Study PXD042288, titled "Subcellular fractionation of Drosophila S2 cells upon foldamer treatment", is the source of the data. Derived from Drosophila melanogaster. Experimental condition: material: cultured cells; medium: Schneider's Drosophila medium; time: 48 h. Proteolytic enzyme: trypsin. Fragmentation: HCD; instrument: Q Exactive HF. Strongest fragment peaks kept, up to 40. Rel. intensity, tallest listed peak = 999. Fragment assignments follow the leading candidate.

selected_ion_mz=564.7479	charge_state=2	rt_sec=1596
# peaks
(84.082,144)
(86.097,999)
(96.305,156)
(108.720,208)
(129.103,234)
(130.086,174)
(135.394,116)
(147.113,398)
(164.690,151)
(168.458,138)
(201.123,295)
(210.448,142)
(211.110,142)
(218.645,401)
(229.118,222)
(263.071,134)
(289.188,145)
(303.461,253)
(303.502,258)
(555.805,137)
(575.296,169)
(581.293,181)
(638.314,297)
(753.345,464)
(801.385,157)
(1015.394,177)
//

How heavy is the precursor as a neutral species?
1127.481 Da, from (m/z − 1.00728) × 2.

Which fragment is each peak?
147.113 (y1 +K), 289.188 (y3 +AA), 581.293 (y5 +YE), 638.314 (y6 +G), 753.345 (y7 +D), 229.118 (b2 +ID), 129.103 (y1-H2O), 130.086 (y1-NH3), 211.110 (b2-H2O), 201.123 (a2), 263.071 (int. DM[Oxidation]), 84.082 (Imm-K-NH3), 86.097 (Imm-L/I)

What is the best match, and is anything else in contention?
IDM[Oxidation]DGYEAAK - very high, 99%

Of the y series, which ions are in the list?
y1, y3, y5, y6 and y7.

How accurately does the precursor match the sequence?
Theoretical m/z 564.7475; mass error +0.7 ppm.